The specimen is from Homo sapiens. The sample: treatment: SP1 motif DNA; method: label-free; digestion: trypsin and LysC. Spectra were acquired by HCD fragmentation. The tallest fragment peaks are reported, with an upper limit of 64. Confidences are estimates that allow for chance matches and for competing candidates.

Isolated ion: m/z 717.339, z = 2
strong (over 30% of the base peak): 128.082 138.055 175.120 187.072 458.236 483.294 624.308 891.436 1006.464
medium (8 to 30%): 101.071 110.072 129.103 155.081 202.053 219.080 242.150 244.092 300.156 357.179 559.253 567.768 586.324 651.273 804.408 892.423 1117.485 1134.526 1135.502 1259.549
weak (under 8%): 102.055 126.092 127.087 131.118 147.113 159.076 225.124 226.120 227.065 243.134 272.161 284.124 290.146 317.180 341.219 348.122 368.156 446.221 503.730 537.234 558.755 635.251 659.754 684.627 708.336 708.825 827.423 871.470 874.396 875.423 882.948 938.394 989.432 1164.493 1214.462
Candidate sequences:
- GEIQDSSMKPADR, 0.99
Formula: C57H96N18O23S
Intensity explained: 64%
Backbone bonds with an ion: 9 of 12
Fragment assignments: 101.071 is immonium Q; 102.055 is immonium E; 159.076 is a2; 175.120 is y1; 187.072 is b2; 219.080 is int. SM; 225.124 is int. EI-H2O; 242.150 is int. IQ; 243.134 is int. EI; 244.092 is int. QD; 272.161 is a3; 284.124 is int. PAD; 290.146 is y2; 300.156 is b3; 357.179 is int. IQD; 446.221 is y8(2+); 458.236 is y4; 503.730 is y9(2+); 558.755 is y10-H2O(2+); 559.253 is y10-NH3(2+); 567.768 is y10(2+); 586.324 is y5; 624.308 is y11(2+); 708.336 is prec-H2O(2+); 708.825 is prec-NH3(2+); 804.408 is y7; 891.436 is y8; 989.432 is y9-NH3; 1006.464 is y9; 1117.485 is y10-NH3; 1134.526 is y10; 1259.549 is b12